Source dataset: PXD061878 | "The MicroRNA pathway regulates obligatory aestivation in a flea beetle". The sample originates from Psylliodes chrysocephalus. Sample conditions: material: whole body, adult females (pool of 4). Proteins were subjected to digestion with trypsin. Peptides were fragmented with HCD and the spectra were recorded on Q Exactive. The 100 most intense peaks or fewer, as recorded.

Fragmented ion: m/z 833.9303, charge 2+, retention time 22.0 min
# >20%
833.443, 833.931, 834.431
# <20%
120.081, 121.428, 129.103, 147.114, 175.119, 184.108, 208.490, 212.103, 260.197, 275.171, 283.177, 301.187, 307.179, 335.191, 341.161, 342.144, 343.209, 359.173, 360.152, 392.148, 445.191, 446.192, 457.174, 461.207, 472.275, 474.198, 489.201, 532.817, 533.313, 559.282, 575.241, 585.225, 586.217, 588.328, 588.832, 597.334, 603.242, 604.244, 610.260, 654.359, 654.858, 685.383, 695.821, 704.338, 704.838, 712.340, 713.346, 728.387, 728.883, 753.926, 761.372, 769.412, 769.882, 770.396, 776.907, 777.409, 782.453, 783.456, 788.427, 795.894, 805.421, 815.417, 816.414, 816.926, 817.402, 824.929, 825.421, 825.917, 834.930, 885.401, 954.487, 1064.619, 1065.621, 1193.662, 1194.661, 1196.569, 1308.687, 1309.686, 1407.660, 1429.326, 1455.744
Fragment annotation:
y1 +K 147.114
y2 +L 260.197
y4 +PD 472.275
y7 +PGR 782.453
y10 +PGK 1064.619
y10²⁺ 532.817
y11 +E 1193.662
y11²⁺ 597.334
y12 +D 1308.687
y13 +F 1455.744
y13²⁺ 728.387
y14²⁺ +P 776.907
b2 +NP 212.103
b3 +F 359.173
b4 +D 474.198
b5 +E 603.242
b8 +PGK 885.401
b13 1407.660
b13²⁺ 704.338
y1-H2O 129.103
y11-H2O²⁺ 588.328
b3-H2O 341.161
b3-NH3 342.144
b4-NH3 457.174
b5-H2O 585.225
b5-NH3 586.217
b13-NH3²⁺ 695.821
a2 184.108
a5 575.241
prec-H2O²⁺ 824.929
prec-NH3²⁺ 825.421
prec²⁺ 833.931
internal PGK 283.177
internal PFDE 489.201
F immonium 120.081
y11-H2O²⁺+i 588.832
b5+i 604.244
b13²⁺+i 704.838
y13²⁺+i 728.883
y14²⁺+i 777.409
y7+i 783.456
prec-NH3²⁺+i 825.917
prec²⁺+i 834.431
prec²⁺+2i 834.930
y10+i 1065.621
y11+i 1194.661
y12+i 1309.686
Best candidate: NPFDEPGKPGRPDLK
Reliability: confident
Also possible: none close
Mods: none | Molecular formula: C74H115N21O23 | Intensity explained: 74% | Backbone bonds with an ion: 9 of 14 | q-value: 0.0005 | Protein match: non-specific serine/threonine protein kinase (PSYICH_LOCUS4557, A0A9P0CR31) | Protein positions: 3649-3663 | Organism: Psylliodes chrysocephalus